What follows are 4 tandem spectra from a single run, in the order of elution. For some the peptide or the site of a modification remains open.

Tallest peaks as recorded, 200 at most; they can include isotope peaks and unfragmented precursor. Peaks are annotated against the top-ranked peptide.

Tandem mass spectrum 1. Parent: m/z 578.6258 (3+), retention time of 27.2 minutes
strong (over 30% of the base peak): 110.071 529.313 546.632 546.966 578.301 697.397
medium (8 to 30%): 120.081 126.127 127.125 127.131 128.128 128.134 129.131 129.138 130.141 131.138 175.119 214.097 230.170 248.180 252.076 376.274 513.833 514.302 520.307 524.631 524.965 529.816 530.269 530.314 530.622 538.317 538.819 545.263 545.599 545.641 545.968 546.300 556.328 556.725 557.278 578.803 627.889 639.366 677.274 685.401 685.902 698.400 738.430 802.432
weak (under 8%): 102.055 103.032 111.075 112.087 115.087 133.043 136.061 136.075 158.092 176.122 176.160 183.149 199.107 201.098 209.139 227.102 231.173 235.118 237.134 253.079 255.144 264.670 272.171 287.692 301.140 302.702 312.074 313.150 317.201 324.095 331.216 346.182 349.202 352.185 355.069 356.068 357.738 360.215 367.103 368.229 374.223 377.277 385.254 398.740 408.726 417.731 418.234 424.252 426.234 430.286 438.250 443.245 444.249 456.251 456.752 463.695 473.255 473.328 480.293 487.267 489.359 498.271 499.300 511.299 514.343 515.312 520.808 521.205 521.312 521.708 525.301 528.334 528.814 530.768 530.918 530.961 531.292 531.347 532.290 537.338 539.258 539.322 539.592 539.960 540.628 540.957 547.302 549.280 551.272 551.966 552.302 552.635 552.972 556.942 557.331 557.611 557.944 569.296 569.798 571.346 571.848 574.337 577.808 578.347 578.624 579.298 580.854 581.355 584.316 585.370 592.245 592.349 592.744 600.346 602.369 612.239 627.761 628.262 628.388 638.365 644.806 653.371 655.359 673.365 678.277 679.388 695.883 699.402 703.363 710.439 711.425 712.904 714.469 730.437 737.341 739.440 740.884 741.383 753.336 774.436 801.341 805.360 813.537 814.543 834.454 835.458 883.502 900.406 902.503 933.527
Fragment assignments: y1 +R 175.12; y2 +P 272.17; y3 +L 385.25; y4 +N 499.30; y5 +T 600.35; y6 +P 697.40; y6 2+ 349.20; y7 +H 834.45; y7 2+ 417.73; y8 +V 933.53; b1 +[+229.1629]-S 317.20; b2 +G 374.22; b5 +S[+79.9663]IM[+15.9949] 801.34; b6 +V 900.41; y1-NH3 158.09; y2-NH3 255.14; y3-NH3 368.23; y6-H2O 679.39; y7-H2O 2+ 408.73; b3-H3PO4 443.25; b4-H3PO4 556.33; b5-H3PO4 703.36; b5-CH4SO 737.34; b6-H3PO4 802.43; b9-H3PO4 2+ 569.30; prec-H3PO4 3+ 545.97; prec 3+ 578.62; PTN internal 313.15; PTNL internal 426.23; imm. H 110.07; imm. R-NH3 112.09; cleaved tag 230.17; reporter 126.13; reporter 127.13; reporter 127.13; reporter 128.13; reporter 128.13; reporter 129.13; reporter 129.14; reporter 130.14; reporter 131.14; imm. H isotope 111.08; y1 isotope 176.12; cleaved tag isotope 231.17; y7 2+ isotope 418.23; b3-H3PO4 isotope 444.25; prec-H3PO4 3+ isotope 546.30; b9-H3PO4 2+ isotope 569.80; y6 isotope 698.40; y6 2nd isotope 699.40; y7 isotope 835.46
Shortlist:
* [+229.1629]-SGS[+79.9663]IM[+15.9949]VHPTNLPR (55%)
* [+229.1629]-S[+79.9663]GSIM[+15.9949]VHPTNLPR (40%)
These differ only in where the modification sits.

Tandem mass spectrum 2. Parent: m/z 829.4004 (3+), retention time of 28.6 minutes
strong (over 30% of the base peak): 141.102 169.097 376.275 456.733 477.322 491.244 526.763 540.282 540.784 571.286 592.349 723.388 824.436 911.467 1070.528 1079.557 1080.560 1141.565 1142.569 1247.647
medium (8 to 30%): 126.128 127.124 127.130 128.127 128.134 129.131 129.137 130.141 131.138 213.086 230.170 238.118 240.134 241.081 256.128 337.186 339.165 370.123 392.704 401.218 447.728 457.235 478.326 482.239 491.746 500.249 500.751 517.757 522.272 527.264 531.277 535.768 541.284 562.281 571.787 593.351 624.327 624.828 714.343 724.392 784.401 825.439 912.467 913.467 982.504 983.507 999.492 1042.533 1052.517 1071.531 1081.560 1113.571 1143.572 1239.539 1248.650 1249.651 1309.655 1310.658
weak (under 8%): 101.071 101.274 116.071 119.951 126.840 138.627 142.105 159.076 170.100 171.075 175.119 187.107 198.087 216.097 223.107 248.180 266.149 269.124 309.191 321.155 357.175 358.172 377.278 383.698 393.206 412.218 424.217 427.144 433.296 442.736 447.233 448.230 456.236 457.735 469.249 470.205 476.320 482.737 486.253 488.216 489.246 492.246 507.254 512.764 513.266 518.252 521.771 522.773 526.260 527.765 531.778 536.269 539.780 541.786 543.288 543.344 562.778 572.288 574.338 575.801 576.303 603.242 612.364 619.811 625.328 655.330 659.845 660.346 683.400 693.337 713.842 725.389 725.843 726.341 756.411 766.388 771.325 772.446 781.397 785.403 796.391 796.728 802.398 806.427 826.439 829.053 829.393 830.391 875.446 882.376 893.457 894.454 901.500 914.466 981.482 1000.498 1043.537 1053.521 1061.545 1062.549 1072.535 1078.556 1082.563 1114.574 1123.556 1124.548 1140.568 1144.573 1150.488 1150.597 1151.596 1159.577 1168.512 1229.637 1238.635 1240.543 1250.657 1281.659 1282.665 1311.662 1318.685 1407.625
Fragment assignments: y1 +K[+229.1629] 376.28; y2 +T 477.32; y3 +D 592.35; y4 +M 723.39; y5 +T 824.44; y6 +S 911.47; y6 2+ 456.24; y7 +A 982.50; y8 +P 1079.56; y8 2+ 540.28; y9 +A 1150.60; y9 2+ 575.80; y10 +P 1247.65; y10 2+ 624.33; y11 +A 1318.69; y11 2+ 659.85; b5 882.38; b8 +QSA 1168.51; b9 +A 1239.54; b11 +PA 1407.63; y3-H2O 574.34; y5-H2O 806.43; y6-H2O 893.46; y6-H2O 2+ 447.23; y6-NH3 2+ 447.73; y8-H2O 1061.55; y8-H2O 2+ 531.28; y10-H2O 1229.64; b2-H3PO4 241.08; b3-H3PO4 370.12; b4-H3PO4 427.14; b5-H3PO4 784.40; b5-H3PO4 2+ 392.70; b6-H3PO4 2+ 456.73; b7-H3PO4 999.49; b7-H3PO4 2+ 500.25; b8-H3PO4 1070.53; b8-H2O 1150.49; b8-H3PO4 2+ 535.77; b9-H3PO4 1141.57; b9-H3PO4 2+ 571.29; b10-H3PO4 2+ 619.81; b11-H3PO4 1309.66; b11-H3PO4 2+ 655.33; prec 3+ 829.39; AP-CO internal 141.10; SA internal 159.08; AP internal 169.10; QS-H2O internal 198.09; QS internal 216.10; PAS-H2O internal 238.12; AAP internal 240.13; PAS internal 256.13; PAP internal 266.15; APAP internal 337.19; PAST internal 357.18; QSAA internal 358.17; PAPAS internal 424.22; PASTM internal 488.22; GK[+229.1629]Q internal 543.34; PASTMD internal 603.24; imm. Q 101.07; cleaved tag 230.17; reporter 126.13; reporter 127.12; reporter 127.13; reporter 128.13; reporter 128.13; reporter 129.13; reporter 129.14; reporter 130.14; reporter 131.14; AP-CO internal isotope 142.11; AP internal isotope 170.10; y1 isotope 377.28; b5-H3PO4 2+ isotope 393.21; y6-NH3 2+ isotope 448.23; b6-H3PO4 2+ isotope 457.24; b6-H3PO4 2+ 2nd isotope 457.74; y2 isotope 478.33; b7-H3PO4 2+ isotope 500.75; y8-H2O 2+ isotope 531.78; b8-H3PO4 2+ isotope 536.27; y8 2+ isotope 540.78; y8 2+ 2nd isotope 541.28; y8 2+ 3rd isotope 541.79; b9-H3PO4 2+ isotope 571.79; b9-H3PO4 2+ 2nd isotope 572.29; y9 2+ isotope 576.30; y3 isotope 593.35; y10 2+ isotope 624.83; y10 2+ 2nd isotope 625.33; y11 2+ isotope 660.35; y4 isotope 724.39; y4 2nd isotope 725.39; b5-H3PO4 isotope 785.40; y5 isotope 825.44; y5 2nd isotope 826.44; y6-H2O isotope 894.45; y6 isotope 912.47; y6 2nd isotope 913.47; y6 3rd isotope 914.47; y7 isotope 983.51; b7-H3PO4 isotope 1000.50; y8-H2O isotope 1062.55; b8-H3PO4 isotope 1071.53; b8-H3PO4 2nd isotope 1072.54; y8 isotope 1080.56; y8 2nd isotope 1081.56; y8 3rd isotope 1082.56; b9-H3PO4 isotope 1142.57; b9-H3PO4 2nd isotope 1143.57; b9-H3PO4 3rd isotope 1144.57; y9 isotope 1151.60; b9 isotope 1240.54; y10 isotope 1248.65; y10 2nd isotope 1249.65; y10 3rd isotope 1250.66; b11-H3PO4 isotope 1310.66; b11-H3PO4 2nd isotope 1311.66
Shortlist:
* [+42.0106]-S[+79.9663]EEGK[+229.1629]QSAAPAPASTMDTK[+229.1629] (99%)
Mods: acetylation on the N-terminus, phosphorylation on S1, a TMT 6/10/11-plex tag on K5 and a TMT 6/10/11-plex tag on K19
Elemental formula: C95[13C]8H171N24[15N]2O40PS

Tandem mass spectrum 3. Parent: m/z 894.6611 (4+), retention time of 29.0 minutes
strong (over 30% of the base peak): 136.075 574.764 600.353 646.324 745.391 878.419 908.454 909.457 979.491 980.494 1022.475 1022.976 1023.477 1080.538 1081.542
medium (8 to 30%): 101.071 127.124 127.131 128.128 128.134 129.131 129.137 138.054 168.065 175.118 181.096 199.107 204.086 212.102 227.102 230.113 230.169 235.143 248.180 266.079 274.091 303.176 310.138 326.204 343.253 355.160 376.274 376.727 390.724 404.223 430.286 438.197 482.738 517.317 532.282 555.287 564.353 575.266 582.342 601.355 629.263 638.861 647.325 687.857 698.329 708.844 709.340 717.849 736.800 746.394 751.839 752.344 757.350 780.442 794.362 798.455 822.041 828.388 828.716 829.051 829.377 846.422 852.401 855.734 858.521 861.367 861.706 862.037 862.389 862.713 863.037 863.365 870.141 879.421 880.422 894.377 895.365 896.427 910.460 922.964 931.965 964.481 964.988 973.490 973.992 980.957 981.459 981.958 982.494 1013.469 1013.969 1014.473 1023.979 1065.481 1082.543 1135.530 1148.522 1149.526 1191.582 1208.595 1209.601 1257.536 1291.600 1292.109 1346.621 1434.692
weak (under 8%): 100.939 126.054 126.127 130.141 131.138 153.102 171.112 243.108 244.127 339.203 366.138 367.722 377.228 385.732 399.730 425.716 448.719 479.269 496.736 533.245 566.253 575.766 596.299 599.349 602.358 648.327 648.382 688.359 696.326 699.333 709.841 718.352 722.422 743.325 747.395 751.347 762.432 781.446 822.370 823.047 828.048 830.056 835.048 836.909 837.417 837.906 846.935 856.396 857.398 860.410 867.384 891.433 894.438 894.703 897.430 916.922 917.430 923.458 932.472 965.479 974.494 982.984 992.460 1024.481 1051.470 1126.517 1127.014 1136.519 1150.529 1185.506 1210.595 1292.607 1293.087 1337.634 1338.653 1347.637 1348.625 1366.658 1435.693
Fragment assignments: y1 +R 175.12; y2 +Q 303.18; y3 +T 404.22; y4 +Q 532.28; y5 +N 646.32; y6 +V 745.39; y7 +Y 908.45; y8 +A 979.49; y9 +T 1080.54; y10 +Q 1208.60; y11 +E 1337.63; y12 +P 1434.69; y12 2+ 717.85; y21 3+ 861.71; b1 +[+229.1629]-L 343.25; b2 +S 430.29; b3 +S 517.32; b4 +T[+79.9663] 698.33; b6 +PT 896.43; b13 2+ 836.91; b14 2+ +C[+57.0215] 916.92; b15 2+ +Q 980.96; y7-NH3 891.43; y12-H2O 2+ 708.84; y12-NH3 2+ 709.34; y22-H3PO4 2+ 1291.60; b4-H3PO4 600.35; b6-H3PO4 798.46; b6-H2O 878.42; b10-H3PO4 2+ 638.86; b15-H3PO4 2+ 931.97; b16-H3PO4 2+ 1022.48; b18-H3PO4 2+ 1135.53; PT-CO internal 171.11; PT-H2O internal 181.10; PT internal 199.11; QT-H2O internal 212.10; PE internal 227.10; QT internal 230.11; NQ internal 243.11; PEQ internal 355.16; PPQR internal 479.27; imm. Q 101.07; imm. Y 136.08; cleaved tag 230.17; reporter 126.13; reporter 127.12; reporter 127.13; reporter 128.13; reporter 128.13; reporter 129.13; reporter 129.14; reporter 130.14; reporter 131.14; b4-H3PO4 isotope 601.36; b4-H3PO4 2nd isotope 602.36; y5 isotope 647.33; y5 2nd isotope 648.33; b4 isotope 699.33; y12-NH3 2+ isotope 709.84; y12 2+ isotope 718.35; y6 isotope 746.39; y6 2nd isotope 747.40; b13 2+ isotope 837.42; y21 3+ isotope 862.04; b6-H2O isotope 879.42; b6-H2O 2nd isotope 880.42; b6 isotope 897.43; y7 isotope 909.46; y7 2nd isotope 910.46; b14 2+ isotope 917.43; b15-H3PO4 2+ isotope 932.47; y8 isotope 980.49; b15 2+ isotope 981.46; b15 2+ 2nd isotope 981.96; b16-H3PO4 2+ isotope 1022.98; b16-H3PO4 2+ 2nd isotope 1023.48; b16-H3PO4 2+ 3rd isotope 1023.98; y9 isotope 1081.54; y9 2nd isotope 1082.54; y10 isotope 1209.60; y10 2nd isotope 1210.60; y22-H3PO4 2+ isotope 1292.11; y22-H3PO4 2+ 2nd isotope 1292.61; y12 isotope 1435.69
Shortlist:
* [+229.1629]-LSST[+79.9663]PTPPQRPSNC[+57.0215]QT[+79.9663]PEQTAYVNQTQR (95%)
Mods: a TMT 6/10/11-plex tag on the N-terminus, phosphorylation on T4, carbamidomethylation on C14 and phosphorylation on T16
Elemental formula: C140[13C]4H234N43[15N]O56P2S

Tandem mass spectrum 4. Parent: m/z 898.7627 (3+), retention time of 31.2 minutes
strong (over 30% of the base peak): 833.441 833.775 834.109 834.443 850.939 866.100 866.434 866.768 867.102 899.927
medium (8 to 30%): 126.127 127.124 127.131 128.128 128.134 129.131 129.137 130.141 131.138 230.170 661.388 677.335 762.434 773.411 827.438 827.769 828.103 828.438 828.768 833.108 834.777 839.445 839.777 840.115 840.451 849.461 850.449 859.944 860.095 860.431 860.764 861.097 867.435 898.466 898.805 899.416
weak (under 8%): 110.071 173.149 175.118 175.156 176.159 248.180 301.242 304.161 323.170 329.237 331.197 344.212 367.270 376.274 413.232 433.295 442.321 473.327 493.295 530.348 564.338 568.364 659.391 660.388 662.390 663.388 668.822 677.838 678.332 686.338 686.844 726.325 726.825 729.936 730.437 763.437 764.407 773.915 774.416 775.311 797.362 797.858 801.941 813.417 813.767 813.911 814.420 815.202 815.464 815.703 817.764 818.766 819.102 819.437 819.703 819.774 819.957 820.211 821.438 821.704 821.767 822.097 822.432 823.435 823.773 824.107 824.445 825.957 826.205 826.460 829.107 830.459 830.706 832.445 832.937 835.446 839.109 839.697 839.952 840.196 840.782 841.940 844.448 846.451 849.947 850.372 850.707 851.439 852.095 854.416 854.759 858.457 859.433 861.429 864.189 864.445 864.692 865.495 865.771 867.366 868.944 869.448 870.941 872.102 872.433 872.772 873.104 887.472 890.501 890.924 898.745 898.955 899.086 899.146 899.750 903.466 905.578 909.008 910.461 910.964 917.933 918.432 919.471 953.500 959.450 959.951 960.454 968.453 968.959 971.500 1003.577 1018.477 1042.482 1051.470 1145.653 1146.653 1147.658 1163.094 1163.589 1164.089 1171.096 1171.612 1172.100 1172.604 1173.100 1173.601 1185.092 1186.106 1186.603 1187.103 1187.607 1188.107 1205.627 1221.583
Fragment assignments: y1 +K[+229.1629] 376.27; y2 +G 433.30; y3 +M 564.34; y4 +P 661.39; y4 2+ 331.20; y5 +T 762.43; y6 +Q 890.50; y7 +L 1003.58; y9 +AA 1145.65; y12 2+ +RED 773.41; y14 2+ +ID 887.47; b1 +[+229.1629]-N 344.21; b10 2+ 775.31; y12-H2O 2+ 764.41; b2-H3PO4 413.23; b7-H3PO4 1051.47; b10-H3PO4 2+ 726.33; b12-H3PO4 2+ 797.36; b14-H3PO4 2+ 917.93; b15-H3PO4 2+ 968.45; prec-H3PO4 3+ 866.10; cleaved tag 230.17; reporter 126.13; reporter 127.12; reporter 127.13; reporter 128.13; reporter 128.13; reporter 129.13; reporter 129.14; reporter 130.14; reporter 131.14; y4 isotope 662.39; y4 2nd isotope 663.39; b10-H3PO4 2+ isotope 726.83; y5 isotope 763.44; y12 2+ isotope 773.92; y12 2+ 2nd isotope 774.42; b12-H3PO4 2+ isotope 797.86; prec-H3PO4 3+ isotope 866.43; prec-H3PO4 3+ 2nd isotope 866.77; prec-H3PO4 3+ 3rd isotope 867.10; b14-H3PO4 2+ isotope 918.43; b15-H3PO4 2+ isotope 968.96; y9 isotope 1146.65; y9 2nd isotope 1147.66
Shortlist:
* [+229.1629]-NS[+79.9663]RSS[+79.9663]IDREDAALQTPMGK[+229.1629] (45%)
* [+229.1629]-NS[+79.9663]RS[+79.9663]SIDREDAALQTPMGK[+229.1629] (40%)
* [+229.1629]-NSRS[+79.9663]S[+79.9663]IDREDAALQTPMGK[+229.1629] (10%)
These differ only in where the modification sits.

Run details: Species sampled: Danio rerio. Conditions of this sample: material: liver; extract: IMAC phosphopeptide enrichment; tmt mix: wild type and elovl6 knockout livers. Digestion: trypsin. The peptide ions were fragmented by HCD; the mass spectrometer was Q Exactive Plus.